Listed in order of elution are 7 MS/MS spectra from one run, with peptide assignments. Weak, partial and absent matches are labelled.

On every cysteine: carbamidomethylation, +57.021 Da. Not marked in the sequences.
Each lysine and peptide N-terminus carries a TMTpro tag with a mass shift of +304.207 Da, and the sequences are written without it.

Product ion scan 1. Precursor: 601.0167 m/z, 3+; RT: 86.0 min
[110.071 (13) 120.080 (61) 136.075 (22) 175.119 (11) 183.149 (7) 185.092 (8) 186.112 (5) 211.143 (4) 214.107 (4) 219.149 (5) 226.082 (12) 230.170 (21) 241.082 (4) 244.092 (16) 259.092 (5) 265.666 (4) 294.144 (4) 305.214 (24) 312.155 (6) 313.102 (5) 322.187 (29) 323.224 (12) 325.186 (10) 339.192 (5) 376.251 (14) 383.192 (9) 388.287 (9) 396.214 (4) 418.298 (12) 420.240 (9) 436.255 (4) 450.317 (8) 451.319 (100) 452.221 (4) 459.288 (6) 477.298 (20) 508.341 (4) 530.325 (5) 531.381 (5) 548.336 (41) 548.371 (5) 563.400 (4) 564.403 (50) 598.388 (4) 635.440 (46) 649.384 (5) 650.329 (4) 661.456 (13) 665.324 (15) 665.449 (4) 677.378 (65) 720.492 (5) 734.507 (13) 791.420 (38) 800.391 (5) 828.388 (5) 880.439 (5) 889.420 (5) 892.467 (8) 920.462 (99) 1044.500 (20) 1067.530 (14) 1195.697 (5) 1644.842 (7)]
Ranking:
* ATAENEFVALK: 0.99
Interpreted peaks:
* 120.080 = immonium F
* 226.082 = internal-EN-H2O
* 244.092 = internal-EN
* 305.214 = tag ion
* 376.251 = b1
* 451.319 = y1
* 459.288 = b2-H2O
* 477.298 = b2
* 530.325 = b3-H2O
* 548.336 = b3
* 564.403 = y2
* 635.440 = y3
* 649.384 = a4
* 677.378 = b4
* 734.507 = y4
* 791.420 = b5
* 892.467 = a6
* 920.462 = b6
* 1067.530 = b7

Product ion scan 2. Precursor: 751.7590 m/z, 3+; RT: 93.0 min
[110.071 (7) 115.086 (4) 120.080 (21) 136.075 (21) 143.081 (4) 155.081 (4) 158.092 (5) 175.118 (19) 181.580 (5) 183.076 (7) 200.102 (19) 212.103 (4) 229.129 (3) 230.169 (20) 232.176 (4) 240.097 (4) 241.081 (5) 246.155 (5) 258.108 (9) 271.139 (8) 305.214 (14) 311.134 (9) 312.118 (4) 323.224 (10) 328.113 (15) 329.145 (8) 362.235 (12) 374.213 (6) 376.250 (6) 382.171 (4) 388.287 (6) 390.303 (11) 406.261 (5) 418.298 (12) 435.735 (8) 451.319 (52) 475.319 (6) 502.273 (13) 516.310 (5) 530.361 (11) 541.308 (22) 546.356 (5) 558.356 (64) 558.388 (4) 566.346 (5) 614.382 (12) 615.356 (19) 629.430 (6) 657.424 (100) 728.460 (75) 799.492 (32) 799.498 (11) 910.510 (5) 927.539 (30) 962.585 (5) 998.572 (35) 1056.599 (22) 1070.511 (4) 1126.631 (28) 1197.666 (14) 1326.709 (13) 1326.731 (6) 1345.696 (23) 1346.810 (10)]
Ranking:
* GPVVAAQEAQAQAILQQAR: 0.99
Interpreted peaks:
* 115.086 = internal-AA-CO
* 143.081 = internal-AA
* 158.092 = y1-NH3
* 175.118 = y1
* 200.102 = internal-AQ
* 229.129 = y2-NH3
* 240.097 = internal-QE-H2O
* 246.155 = y2
* 258.108 = internal-QE
* 271.139 = internal-AAQ
* 305.214 = tag ion
* 311.134 = internal-AQE-H2O
* 329.145 = internal-AQE
* 362.235 = b1
* 374.213 = y3
* 502.273 = y4
* 530.361 = a3
* 558.356 = b3
* 615.356 = y5
* 629.430 = a4
* 657.424 = b4
* 728.460 = b5
* 799.498 = b6
* 910.510 = y8-NH3
* 927.539 = y8
* 998.572 = y9
* 1056.599 = b8
* 1126.631 = y10
* 1197.666 = y11
* 1326.709 = y12
* 1326.731 = b11

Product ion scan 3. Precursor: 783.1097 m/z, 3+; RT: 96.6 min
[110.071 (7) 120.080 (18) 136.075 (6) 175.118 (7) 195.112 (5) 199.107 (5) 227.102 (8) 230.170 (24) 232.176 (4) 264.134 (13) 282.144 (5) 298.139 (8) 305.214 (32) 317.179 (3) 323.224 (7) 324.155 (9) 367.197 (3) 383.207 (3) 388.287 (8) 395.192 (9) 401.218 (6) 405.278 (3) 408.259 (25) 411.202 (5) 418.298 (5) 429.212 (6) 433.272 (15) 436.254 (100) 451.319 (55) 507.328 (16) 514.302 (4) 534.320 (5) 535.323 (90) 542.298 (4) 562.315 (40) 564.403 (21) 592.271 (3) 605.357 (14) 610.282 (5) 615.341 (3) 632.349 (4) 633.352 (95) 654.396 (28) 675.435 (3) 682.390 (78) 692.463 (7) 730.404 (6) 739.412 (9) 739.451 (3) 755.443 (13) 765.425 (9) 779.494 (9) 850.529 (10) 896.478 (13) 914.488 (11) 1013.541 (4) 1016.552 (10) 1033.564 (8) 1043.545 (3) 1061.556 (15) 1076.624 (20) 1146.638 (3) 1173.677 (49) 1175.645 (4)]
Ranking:
* QEAPPSFLPPEASQLK: 0.99
Interpreted peaks:
* 120.080 = immonium F
* 195.112 = internal-PP
* 199.107 = internal-PE-CO
* 227.102 = internal-PE
* 264.134 = internal-PPS-H2O
* 282.144 = internal-PPS
* 298.139 = internal-EAP
* 305.214 = tag ion
* 324.155 = internal-PPE
* 395.192 = internal-EAPP
* 405.278 = a1
* 429.212 = internal-PPSF
* 433.272 = b1
* 451.319 = y1
* 534.320 = a2
* 542.298 = internal-PPSFL
* 562.315 = b2
* 564.403 = y2
* 605.357 = a3
* 610.282 = internal-PPEASQ
* 615.341 = b3-H2O
* 633.352 = b3
* 675.435 = y3-NH3
* 692.463 = y3
* 730.404 = b4
* 779.494 = y4
* 850.529 = y5
* 896.478 = b6-H2O
* 914.488 = b6
* 1033.564 = a7
* 1043.545 = b7-H2O
* 1061.556 = b7
* 1076.624 = y7
* 1173.677 = y8

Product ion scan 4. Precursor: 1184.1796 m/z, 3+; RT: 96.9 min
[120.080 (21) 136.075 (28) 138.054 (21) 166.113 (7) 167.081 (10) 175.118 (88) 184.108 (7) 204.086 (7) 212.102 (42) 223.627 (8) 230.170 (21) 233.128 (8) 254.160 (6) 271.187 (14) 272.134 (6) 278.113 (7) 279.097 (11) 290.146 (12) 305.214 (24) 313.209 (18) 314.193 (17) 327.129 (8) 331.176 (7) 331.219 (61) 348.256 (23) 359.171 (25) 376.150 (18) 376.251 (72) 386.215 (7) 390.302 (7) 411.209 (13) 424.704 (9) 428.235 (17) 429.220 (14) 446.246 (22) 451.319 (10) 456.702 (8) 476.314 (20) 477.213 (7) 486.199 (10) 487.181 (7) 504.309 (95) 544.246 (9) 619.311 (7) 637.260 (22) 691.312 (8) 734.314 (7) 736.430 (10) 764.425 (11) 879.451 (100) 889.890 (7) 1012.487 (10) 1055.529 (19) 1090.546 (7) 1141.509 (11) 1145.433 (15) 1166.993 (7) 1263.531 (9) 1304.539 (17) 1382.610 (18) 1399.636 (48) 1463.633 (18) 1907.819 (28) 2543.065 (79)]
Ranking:
* AQPYDPNFYDETYDYGGFTM[Oxidation]M[Oxidation]FDDRR: 0.90
Interpreted peaks:
* 120.080 = immonium F
* 136.075 = immonium Y
* 166.113 = y2 2+
* 175.118 = y1
* 184.108 = internal-PN-CO
* 212.102 = internal-PN
* 223.627 = y3 2+
* 272.134 = y4-H2O 2+
* 278.113 = internal-YGG
* 279.097 = internal-YD
* 305.214 = tag ion
* 313.209 = y2-H2O
* 314.193 = y2-NH3
* 327.129 = internal-DPN
* 331.219 = y2
* 348.256 = a1
* 359.171 = internal-PNF
* 376.150 = internal-PYD
* 376.251 = b1
* 428.235 = y3-H2O
* 429.220 = y3-NH3
* 446.246 = y3
* 476.314 = a2
* 504.309 = b2
* 544.246 = y4-NH3
* 637.260 = internal-PNFYD
* 691.312 = y5-NH3
* 734.314 = internal-PYDPNF
* 736.430 = a4
* 764.425 = b4
* 879.451 = b5
* 1090.546 = b7
* 1463.633 = y12-CH4SO

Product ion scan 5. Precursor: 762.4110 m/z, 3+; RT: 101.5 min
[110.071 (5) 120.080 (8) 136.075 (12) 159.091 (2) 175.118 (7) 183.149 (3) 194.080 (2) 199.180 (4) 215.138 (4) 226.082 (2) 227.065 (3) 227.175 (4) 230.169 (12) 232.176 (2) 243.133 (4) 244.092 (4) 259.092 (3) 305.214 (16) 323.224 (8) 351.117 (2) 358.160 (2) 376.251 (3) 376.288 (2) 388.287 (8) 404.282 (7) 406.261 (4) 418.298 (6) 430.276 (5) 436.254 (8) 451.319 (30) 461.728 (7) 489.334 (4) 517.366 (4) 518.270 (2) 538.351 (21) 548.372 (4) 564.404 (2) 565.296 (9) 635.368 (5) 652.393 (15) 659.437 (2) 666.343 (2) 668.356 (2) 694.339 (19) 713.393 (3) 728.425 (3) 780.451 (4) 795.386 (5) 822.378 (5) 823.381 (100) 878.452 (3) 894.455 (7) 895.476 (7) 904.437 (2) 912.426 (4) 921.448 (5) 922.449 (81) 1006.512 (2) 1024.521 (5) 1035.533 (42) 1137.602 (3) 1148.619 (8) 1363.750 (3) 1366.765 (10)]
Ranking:
* MEEEVLLLEDQNSK: 0.99
Interpreted peaks:
* 199.180 = internal-LL-CO
* 215.138 = internal-LE-CO
* 227.175 = internal-LL
* 243.133 = internal-LE
* 244.092 = internal-DQ
* 259.092 = internal-EE
* 305.214 = tag ion
* 358.160 = internal-EEV
* 436.254 = b1
* 451.319 = y1
* 538.351 = y2
* 565.296 = b2
* 635.368 = y3-NH3
* 652.393 = y3
* 666.343 = a3
* 694.339 = b3
* 780.451 = y4
* 795.386 = a4
* 823.381 = b4
* 878.452 = y5-NH3
* 894.455 = a5
* 895.476 = y5
* 904.437 = b5-H2O
* 922.449 = b5
* 1006.512 = y6-H2O
* 1024.521 = y6
* 1035.533 = b6
* 1137.602 = y7
* 1148.619 = b7

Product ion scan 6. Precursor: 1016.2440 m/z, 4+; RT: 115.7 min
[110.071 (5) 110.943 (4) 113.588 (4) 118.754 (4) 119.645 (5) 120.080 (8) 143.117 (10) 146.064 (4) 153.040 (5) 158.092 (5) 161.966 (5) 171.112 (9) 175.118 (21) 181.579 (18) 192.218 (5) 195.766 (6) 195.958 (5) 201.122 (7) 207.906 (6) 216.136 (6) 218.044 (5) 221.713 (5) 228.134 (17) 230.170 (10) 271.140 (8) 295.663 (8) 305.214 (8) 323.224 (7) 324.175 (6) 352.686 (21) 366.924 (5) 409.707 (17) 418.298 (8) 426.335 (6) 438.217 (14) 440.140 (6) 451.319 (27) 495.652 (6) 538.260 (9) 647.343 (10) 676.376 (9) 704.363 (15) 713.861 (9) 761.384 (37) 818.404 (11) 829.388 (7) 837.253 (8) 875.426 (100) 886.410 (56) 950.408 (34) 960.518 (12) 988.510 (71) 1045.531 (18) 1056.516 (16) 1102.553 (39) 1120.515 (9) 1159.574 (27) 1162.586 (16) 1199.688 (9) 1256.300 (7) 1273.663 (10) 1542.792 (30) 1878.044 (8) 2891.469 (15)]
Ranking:
* GGEQAIKEGGAGGGFGSPM[Oxidation]DIFDM[Oxidation]FFGGGGRMQR: 0.60
Interpreted peaks:
* 120.080 = immonium F
* 158.092 = y1-NH3
* 175.118 = y1
* 295.663 = y4 2+
* 305.214 = tag ion
* 324.175 = y5 2+
* 352.686 = y6 2+
* 409.707 = y8 2+
* 647.343 = y5
* 704.363 = y6
* 761.384 = y7
* 818.404 = y8

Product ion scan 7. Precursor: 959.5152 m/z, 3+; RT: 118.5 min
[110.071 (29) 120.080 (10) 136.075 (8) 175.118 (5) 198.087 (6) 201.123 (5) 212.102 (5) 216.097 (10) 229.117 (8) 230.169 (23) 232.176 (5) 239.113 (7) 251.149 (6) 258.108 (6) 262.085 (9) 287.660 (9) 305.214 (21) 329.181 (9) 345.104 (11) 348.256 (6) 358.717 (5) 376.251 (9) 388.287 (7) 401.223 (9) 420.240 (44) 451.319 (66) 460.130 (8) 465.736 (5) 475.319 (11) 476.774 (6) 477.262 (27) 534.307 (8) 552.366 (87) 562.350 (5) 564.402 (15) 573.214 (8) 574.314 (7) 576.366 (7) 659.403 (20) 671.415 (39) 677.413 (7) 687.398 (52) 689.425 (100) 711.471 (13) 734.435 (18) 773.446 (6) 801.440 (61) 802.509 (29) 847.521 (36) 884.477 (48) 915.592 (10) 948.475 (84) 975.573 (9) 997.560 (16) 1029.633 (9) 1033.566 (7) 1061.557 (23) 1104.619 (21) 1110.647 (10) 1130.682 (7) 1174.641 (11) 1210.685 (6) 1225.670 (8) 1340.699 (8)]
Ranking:
* DGPLNM[Oxidation]ILDDGGDLTNLIHTK: 0.99
Interpreted peaks:
* 110.071 = immonium H
* 198.087 = internal-TN-H2O
* 201.123 = internal-LD-CO
* 216.097 = internal-TN
* 229.117 = internal-LD
* 239.113 = internal-HT
* 251.149 = internal-IH
* 262.085 = internal-NM[Oxidation]
* 305.214 = tag ion
* 329.181 = internal-LTN
* 345.104 = internal-DDGG
* 420.240 = b1
* 451.319 = y1
* 477.262 = b2
* 552.366 = y2
* 574.314 = b3
* 659.403 = a4
* 671.415 = y3-H2O
* 687.398 = b4
* 689.425 = y3
* 773.446 = a5
* 801.440 = b5
* 802.509 = y4
* 884.477 = b6-CH4SO
* 915.592 = y5
* 948.475 = b6
* 997.560 = b7-CH4SO
* 1029.633 = y6
* 1033.566 = a7
* 1061.557 = b7
* 1110.647 = b8-CH4SO
* 1130.682 = y7
* 1174.641 = b8
* 1225.670 = b9-CH4SO
* 1340.699 = b10-CH4SO

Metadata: Material from Mus musculus was analysed. Experimental condition: material: chondrocytes; extract: total protein (unenriched); fraction: 03. The enzyme used for digestion was trypsin. Run on Orbitrap Fusion Lumos.